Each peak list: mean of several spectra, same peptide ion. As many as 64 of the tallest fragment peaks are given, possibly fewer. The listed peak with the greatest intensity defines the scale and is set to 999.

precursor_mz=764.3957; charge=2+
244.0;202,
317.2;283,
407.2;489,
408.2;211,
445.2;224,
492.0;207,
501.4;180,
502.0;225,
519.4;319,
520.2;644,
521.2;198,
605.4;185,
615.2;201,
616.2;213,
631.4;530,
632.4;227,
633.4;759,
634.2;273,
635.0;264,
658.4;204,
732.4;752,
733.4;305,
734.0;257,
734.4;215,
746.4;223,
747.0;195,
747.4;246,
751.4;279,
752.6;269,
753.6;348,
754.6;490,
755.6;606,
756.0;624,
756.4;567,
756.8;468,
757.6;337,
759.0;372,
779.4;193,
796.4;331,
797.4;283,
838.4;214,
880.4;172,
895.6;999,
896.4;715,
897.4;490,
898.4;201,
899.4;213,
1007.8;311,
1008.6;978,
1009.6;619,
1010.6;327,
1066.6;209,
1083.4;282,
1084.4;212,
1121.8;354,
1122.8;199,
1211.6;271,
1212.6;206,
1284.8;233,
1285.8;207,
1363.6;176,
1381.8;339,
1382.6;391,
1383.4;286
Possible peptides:
#1 DQYIIYTWQGLK: confident, 99%
PTMs: none | Formula: C73H106N16O20 | Theoretical neutral mass: 1526.7769 Da | Share of listed intensity explained: 53%
Labelled peaks: 895.6 (y7) | 1008.6 (y8) | 633.4 (b5) | 732.4 (y6) | 896.4 (y7 isotope) | 520.2 (b4) | 1009.6 (y8 isotope) | 755.6 (precursor-H2O++) | 631.4 (y5) | 407.2 (b3) | 1121.8 (y9) | 1381.8 (b11) | 796.4 (b6) | 733.4 (y6 isotope) | 317.2 (y3) | 1211.6 (b9) | 1284.8 (y10) | 632.4 (y5 isotope) | 445.2 (y4) | 616.2 (b5-NH3) | 1066.6 (b8-NH3) | 1285.8 (y10 isotope) | 1212.6 (b9 isotope) | 244.0 (b2) | 1122.8 (y9 isotope) | 521.2 (b4 isotope) | 779.4 (b6-NH3) | 605.4 (a5) | 880.4 (b7-NH3)

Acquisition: The sample originates from Danio rerio. For these spectra the fragmentation method was CID. The fragment scans are low resolution (about ±0.5 m/z).